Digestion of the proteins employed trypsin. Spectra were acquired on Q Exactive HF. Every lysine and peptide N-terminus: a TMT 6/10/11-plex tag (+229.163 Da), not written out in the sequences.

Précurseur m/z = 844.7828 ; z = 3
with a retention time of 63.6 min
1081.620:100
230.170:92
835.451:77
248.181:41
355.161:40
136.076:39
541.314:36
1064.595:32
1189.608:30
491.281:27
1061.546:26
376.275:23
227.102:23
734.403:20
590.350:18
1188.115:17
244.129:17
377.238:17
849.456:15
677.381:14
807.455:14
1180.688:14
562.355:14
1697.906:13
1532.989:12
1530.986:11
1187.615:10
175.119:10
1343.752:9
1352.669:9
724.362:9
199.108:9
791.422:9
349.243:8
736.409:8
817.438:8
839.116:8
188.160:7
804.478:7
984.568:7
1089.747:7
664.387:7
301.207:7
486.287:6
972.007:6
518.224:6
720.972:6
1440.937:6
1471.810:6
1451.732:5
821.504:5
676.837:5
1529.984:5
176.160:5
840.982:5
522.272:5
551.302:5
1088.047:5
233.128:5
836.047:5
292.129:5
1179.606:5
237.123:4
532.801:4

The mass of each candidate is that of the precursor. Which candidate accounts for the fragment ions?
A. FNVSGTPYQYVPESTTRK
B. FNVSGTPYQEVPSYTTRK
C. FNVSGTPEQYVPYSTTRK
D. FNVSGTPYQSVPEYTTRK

C
Matches (b and y ions) = 11 for A, 16 for B, 22 for C and 10 for D.

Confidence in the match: 99%
Annotated peaks:
* 136.076 = imm(Y)
* 199.108 = internal TP
* 227.102 = internal PE
* 230.170 = tag ion
* 244.129 = internal VSG
* 292.129 = internal QY
* 349.243 = a1
* 355.161 = internal PEQ
* 376.275 = y1
* 377.238 = b1
* 491.281 = b2
* 518.224 = internal PEQY
* 532.801 = y7-NH3++
* 541.314 = y7++
* 562.355 = a3
* 590.350 = b3
* 677.381 = b4
* 734.403 = b5
* 736.409 = y10++
* 804.478 = y5-NH3
* 807.455 = a6
* 817.438 = b6-H2O
* 821.504 = y5
* 835.451 = b6
* 839.116 = precursor-NH3+++
* 849.456 = y12++
* 972.007 = y15++
* 984.568 = y6
* 1061.546 = b8
* 1064.595 = y7-NH3
* 1081.620 = y7
* 1180.688 = y8
* 1189.608 = b9
* 1343.752 = y9
* 1352.669 = b10
* 1451.732 = b11
* 1471.810 = y10
* 1697.906 = y12